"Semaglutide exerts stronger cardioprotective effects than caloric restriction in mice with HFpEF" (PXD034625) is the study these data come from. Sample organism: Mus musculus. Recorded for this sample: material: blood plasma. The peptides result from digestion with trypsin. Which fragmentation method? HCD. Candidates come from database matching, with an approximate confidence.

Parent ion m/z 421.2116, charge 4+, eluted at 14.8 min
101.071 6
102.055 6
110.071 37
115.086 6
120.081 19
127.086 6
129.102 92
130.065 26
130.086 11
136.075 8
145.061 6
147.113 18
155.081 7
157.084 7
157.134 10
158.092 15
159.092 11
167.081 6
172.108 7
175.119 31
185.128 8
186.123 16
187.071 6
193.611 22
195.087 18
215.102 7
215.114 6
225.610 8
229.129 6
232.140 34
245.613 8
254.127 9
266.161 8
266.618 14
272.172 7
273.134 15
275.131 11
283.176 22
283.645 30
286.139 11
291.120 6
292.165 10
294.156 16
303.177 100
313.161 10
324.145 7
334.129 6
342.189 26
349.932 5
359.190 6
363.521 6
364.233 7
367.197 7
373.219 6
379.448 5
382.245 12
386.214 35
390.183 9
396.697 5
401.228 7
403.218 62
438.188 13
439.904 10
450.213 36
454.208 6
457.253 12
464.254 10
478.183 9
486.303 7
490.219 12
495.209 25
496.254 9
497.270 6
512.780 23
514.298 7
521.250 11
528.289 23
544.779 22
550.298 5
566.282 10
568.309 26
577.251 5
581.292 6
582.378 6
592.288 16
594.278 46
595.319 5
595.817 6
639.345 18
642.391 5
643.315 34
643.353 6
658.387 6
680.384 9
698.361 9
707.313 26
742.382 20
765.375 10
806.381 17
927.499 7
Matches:
1. NWHGVPGKVDAAM[Oxidation]AGR 0.99
Modifications: oxidation on M13 | Precursor mass error: +1.1 ppm | Explained intensity: 53% | Backbone bonds with an ion: 12 of 15 | Source protein: Vitronectin (Vtn, P29788) | Species: Mus musculus | Stretches of unproven order: N1-H3, G7-K8
What each peak is: 110.071 -> H immonium, 158.092 -> y1-NH3, 159.092 -> W immonium, 175.119 -> y1, 193.611 -> y4-CH4SO(2+), 215.114 -> y2-NH3, 225.610 -> y4(2+), 232.140 -> y2, 273.134 -> a2, 283.176 -> int(PGK), 286.139 -> int(VDA), 294.156 -> int(HGV), 303.177 -> y3, 363.521 -> y11(3+), 382.245 -> int(VPGK), 386.214 -> y4-CH4SO, 438.188 -> b3, 450.213 -> y4, 457.253 -> y5-CH4SO, 464.254 -> y10-CH4SO(2+), 478.183 -> b4-NH3, 495.209 -> b4, 496.254 -> y10(2+), 497.270 -> int(PGKVD), 512.780 -> y11-CH4SO(2+), 521.250 -> y5, 528.289 -> y6-CH4SO, 544.779 -> y11(2+), 566.282 -> a5, 568.309 -> int(PGKVDA), 577.251 -> b5-NH3, 581.292 -> b11(2+), 592.288 -> y6, 594.278 -> b5, 643.315 -> y7-CH4SO, 707.313 -> y7, 742.382 -> y8-CH4SO, 806.381 -> y8, 927.499 -> y10-CH4SO